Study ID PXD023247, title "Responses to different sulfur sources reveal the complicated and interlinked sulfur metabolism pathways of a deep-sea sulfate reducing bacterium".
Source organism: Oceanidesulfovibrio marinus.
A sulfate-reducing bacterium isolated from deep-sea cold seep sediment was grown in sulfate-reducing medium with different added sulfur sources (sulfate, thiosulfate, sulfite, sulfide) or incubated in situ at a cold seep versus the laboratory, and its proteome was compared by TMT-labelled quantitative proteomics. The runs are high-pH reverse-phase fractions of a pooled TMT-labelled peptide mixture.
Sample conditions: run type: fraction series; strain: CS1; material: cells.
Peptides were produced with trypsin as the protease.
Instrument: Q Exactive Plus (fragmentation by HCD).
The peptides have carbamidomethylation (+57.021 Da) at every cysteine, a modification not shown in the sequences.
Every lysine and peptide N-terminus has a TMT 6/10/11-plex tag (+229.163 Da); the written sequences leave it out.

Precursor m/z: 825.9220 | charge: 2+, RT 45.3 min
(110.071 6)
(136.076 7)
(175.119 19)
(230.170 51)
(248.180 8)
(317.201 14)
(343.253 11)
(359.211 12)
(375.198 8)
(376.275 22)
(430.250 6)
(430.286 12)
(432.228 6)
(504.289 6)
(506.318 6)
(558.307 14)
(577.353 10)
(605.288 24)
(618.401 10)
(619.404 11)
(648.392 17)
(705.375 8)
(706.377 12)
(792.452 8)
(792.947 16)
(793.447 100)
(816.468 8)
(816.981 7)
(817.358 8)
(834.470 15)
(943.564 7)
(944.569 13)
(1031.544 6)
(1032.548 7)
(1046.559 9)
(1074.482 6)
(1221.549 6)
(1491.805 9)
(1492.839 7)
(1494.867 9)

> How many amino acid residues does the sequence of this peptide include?
12 residues.

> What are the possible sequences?
SIFAWPDTEAER (0.99)

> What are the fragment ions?
175.12 y1
230.17 whole tag
317.20 b1
375.20 y3
430.29 b2
577.35 b3
605.29 y5
648.39 b4
834.47 b5
1046.56 b7
1074.48 y9
1221.55 y10